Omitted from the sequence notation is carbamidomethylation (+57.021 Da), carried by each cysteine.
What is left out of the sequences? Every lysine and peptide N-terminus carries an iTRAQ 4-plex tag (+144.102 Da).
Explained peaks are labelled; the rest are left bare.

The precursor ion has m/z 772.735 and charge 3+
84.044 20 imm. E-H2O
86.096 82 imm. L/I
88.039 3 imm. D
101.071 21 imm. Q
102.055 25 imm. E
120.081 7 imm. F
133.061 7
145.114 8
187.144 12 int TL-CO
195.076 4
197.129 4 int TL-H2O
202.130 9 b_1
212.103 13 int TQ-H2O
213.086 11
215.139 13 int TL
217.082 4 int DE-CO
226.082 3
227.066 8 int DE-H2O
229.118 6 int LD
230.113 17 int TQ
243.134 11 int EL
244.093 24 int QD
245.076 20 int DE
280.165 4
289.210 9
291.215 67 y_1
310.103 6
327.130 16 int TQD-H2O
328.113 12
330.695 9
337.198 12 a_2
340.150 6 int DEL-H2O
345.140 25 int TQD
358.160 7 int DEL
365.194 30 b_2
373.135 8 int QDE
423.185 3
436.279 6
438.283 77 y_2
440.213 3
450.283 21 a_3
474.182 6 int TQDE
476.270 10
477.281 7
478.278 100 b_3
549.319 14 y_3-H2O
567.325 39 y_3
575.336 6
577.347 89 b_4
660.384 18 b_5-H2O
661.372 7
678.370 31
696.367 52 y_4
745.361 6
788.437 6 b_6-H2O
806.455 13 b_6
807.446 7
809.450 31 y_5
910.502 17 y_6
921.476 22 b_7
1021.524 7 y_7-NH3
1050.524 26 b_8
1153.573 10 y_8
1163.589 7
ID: GYLVTQDELDQTLEEFK (confidence 99%)
Elemental formula: C98[13C]6H162N22[15N]2O35; Explained intensity: 86%; Order taken from the database: T5-Q6, D10-Q11

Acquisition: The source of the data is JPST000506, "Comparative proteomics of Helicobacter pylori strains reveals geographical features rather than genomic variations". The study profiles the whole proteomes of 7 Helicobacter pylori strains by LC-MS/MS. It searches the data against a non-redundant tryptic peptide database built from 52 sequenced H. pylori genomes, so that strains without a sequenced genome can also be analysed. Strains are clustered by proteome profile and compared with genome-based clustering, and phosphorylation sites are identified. Recorded for this sample: organism: Helicobacter pylori. Enzyme: trypsin.